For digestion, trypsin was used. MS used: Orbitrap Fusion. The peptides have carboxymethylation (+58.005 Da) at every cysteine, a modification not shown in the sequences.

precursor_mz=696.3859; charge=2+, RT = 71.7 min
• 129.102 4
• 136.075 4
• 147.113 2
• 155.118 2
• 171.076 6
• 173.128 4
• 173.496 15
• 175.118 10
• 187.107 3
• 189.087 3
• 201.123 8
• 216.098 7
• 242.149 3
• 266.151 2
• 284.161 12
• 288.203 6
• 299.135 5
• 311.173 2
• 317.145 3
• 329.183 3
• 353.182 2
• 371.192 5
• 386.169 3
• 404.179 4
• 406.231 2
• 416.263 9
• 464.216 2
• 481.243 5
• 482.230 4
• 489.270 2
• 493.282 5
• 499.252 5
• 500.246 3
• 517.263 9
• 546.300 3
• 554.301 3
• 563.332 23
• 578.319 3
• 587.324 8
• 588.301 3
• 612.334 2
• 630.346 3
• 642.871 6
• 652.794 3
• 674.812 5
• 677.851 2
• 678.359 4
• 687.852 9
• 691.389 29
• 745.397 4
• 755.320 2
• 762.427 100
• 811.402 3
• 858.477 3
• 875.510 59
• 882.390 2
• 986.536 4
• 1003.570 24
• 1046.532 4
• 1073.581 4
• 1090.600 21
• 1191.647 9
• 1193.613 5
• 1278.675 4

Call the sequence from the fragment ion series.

The precursor m/z of 696.3859 at charge 2+ translates to a neutral mass of 1390.757 Da.

With water plus a proton (19.018) as the starting point, the y ladder from the C-terminus reads:
y1 175.118: +156.100 = R
y2 288.203: +113.085 = L/I
y3 416.263: +128.060 = Q
y4 563.332: +147.069 = F
y5 691.389: +128.057 = Q
y6 762.427: +71.038 = A
y7 875.510: +113.083 = L/I
y8 1003.570: +128.060 = Q
y9 1090.600: +87.030 = S
y10 1191.647: +101.047 = T
y11 1278.675: +87.028 = S
From the last y ion up to MH+: 113.09 = L/I

The b ladder begins at 1.007 (a proton) and is read from the N-terminus:
b2 201.123: +200.116 = a gap that fits L/I + S, or T + V (order open)
b(n) 517.263: +316.140 = an unassigned stretch
b(n) 630.346: +113.083 = L/I

The sequence assigned to this spectrum is LSTSQIAQFQIR, and its computed mass is 1390.757 Da. The masses do not tell L from I, so that choice is not read from the ladders.

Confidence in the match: high, 99%
Labelled peaks:
- y1, 175.118
- y2, 288.203
- y3, 416.263
- y4, 563.332
- y5, 691.389
- y6, 762.427
- y7, 875.510
- y8, 1003.570
- y9, 1090.600
- y10, 1191.647
- y11, 1278.675
- b2, 201.123
- b5, 517.263
- b6, 630.346
- y4-NH3, 546.300
- y6-NH3, 745.397
- y7-NH3, 858.477
- y8-NH3, 986.536
- y9-NH3, 1073.581
- y10-H2O++, 587.324
- b3-H2O, 284.161
- b4-H2O, 371.192
- b5-H2O, 499.252
- b6-H2O, 612.334
- a2, 173.128
- a5, 489.270
- ST-H2O internal, 171.076
- ST internal, 189.087
- SQ internal, 216.098
- QI internal, 242.149
- TSQ-H2O internal, 299.135
- SQI-H2O internal, 311.173
- TSQ internal, 317.145
- SQI internal, 329.183
- STSQ internal, 404.179